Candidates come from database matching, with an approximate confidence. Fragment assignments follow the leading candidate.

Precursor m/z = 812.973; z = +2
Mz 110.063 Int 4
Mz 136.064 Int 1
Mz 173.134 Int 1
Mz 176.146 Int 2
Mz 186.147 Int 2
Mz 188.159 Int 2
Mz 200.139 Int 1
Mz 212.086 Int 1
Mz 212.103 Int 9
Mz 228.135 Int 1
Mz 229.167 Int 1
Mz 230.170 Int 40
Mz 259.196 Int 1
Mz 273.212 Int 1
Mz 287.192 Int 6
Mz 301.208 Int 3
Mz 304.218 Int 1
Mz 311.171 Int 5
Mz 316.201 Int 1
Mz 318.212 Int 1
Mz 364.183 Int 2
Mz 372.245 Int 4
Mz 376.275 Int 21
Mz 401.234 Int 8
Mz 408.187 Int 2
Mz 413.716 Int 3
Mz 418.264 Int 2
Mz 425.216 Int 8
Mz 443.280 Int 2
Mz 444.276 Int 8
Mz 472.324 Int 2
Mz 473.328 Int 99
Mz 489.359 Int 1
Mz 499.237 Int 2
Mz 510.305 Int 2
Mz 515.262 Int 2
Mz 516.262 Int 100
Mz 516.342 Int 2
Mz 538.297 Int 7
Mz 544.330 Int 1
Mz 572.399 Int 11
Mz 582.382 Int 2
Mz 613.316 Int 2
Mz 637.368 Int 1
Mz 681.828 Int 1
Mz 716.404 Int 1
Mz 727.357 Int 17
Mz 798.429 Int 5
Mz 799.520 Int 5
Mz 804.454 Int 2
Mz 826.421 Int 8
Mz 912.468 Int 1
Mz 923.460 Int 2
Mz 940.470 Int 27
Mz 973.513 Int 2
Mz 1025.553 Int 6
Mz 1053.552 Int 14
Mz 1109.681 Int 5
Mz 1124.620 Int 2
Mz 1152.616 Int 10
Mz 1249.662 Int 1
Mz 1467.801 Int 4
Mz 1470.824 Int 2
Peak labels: y1 376.28, y2 473.33, y3 572.40, y5 799.52, y8 1109.68, b1 287.19, b2 401.23, b3 516.26, b4 613.32, b5 727.36, b6 826.42, b7 940.47, b8 1053.55, b9 1152.62, b10 1249.66, b3-NH3 499.24, a1 259.20, a6 798.43, a7 912.47, a8 1025.55, a9 1124.62, precursor-NH3++ 804.45, internal NI-CO 200.14, internal PN 212.10, internal NI 228.14, internal PNV 311.17, internal PNVN 425.22, internal PNVNI 538.30, internal PNVNIV 637.37, whole tag 230.17
Peptide matches:
1. [TMT6plex]-GNDPNVNIVPK[TMT6plex] (prob. 99%)
Mods: a TMT 6/10/11-plex tag on the N-terminus and a TMT 6/10/11-plex tag on K11; Monoisotopic mass: 1623.9350 Da; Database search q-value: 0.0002; Species: Homo sapiens; Stretches of unproven order: none

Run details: The sample comes from Homo sapiens. Sample details: material: secretome (cell culture supernatant). Digestion of the proteins employed trypsin. Spectra were acquired on Q Exactive.